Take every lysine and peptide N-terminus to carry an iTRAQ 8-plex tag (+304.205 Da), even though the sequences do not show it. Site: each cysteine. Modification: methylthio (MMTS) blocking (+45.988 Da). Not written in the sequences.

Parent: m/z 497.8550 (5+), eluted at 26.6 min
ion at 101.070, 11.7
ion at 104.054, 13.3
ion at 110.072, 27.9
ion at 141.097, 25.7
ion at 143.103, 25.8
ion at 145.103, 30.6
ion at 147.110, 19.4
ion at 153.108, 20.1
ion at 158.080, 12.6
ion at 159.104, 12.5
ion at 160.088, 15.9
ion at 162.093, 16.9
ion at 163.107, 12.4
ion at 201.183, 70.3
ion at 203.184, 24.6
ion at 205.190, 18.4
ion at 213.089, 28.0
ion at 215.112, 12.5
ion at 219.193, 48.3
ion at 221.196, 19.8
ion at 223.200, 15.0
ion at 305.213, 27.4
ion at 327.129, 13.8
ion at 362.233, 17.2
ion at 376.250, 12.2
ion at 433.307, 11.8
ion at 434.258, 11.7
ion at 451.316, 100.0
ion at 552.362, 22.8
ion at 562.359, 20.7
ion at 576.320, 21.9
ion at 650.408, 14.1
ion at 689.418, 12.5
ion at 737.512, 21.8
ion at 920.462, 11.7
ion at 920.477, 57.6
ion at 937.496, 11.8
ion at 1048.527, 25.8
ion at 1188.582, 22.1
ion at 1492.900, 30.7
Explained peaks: y1 (451.316), b5 (920.477), intact tag (305.213), b6 (1048.527), b8-18 (1188.582), a2 (562.359), y3 (650.408), int(PDN) (327.129), Imm-M (104.054), y1-18 (433.307), Imm-Q (101.070), b1 (434.258)
Shortlist: {"ERNTDQASMPDNTAAQK": 0.90}
Modified residues: only the fixed ones; Elemental formula: C87[13C]14H169N31[15N]2O37S; Monoisotopic mass: 2484.2488 Da; Precursor error: -4.1 ppm; Explained intensity: 35%; Cleavages seen: 5 of 16; Neutral mass: 2484.239 Da

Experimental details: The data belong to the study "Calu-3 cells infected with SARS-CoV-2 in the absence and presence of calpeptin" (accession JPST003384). The sample derives from Homo sapiens. The sample: strain: Calu-3; material: cells. The protein sample was treated with trypsin for digestion. Spectra were acquired on TripleTOF 5600.